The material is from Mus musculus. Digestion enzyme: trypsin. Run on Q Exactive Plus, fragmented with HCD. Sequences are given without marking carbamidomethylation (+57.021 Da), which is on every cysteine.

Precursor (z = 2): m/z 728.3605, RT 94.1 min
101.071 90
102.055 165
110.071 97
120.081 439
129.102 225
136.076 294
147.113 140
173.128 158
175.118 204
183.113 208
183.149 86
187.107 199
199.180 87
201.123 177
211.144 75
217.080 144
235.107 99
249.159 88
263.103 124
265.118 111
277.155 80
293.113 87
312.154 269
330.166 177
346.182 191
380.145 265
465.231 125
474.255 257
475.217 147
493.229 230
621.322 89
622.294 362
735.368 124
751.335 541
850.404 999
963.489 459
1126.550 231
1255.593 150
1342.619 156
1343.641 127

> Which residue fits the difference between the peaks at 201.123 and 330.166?
Between the peaks lies a gap of 129.043, matching glutamate (E), for which the residue mass is 129.043.

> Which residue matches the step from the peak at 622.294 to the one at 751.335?
The residue mass of glutamate (E) is 129.043, which matches the gap of 129.041.

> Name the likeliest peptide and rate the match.
ISEYIVEFEGNR
Probability correct: 0.99

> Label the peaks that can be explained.
850.404 (y7), 751.335 (y6), 963.489 (y8), 120.081 (imm(F)), 622.294 (y5), 136.076 (imm(Y)), 312.154 (b3-H2O), 380.145 (internal SEY), 1126.550 (y9), 493.229 (b4), 183.113 (b2-H2O), 175.118 (y1), 346.182 (y3), 330.166 (b3), 201.123 (b2), 102.055 (imm(E)), 173.128 (a2), 1342.619 (y11), 1255.593 (y10), 217.080 (internal SE), 465.231 (a4), 265.118 (internal EY-CO), 249.159 (internal YI-CO), 293.113 (internal EY), 277.155 (internal YI)

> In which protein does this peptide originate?
Neural cell adhesion molecule L1-like protein (Chl1, P70232), residues 642 to 653.

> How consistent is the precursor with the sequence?
Error +1.6 ppm vs. calculated m/z 728.3594.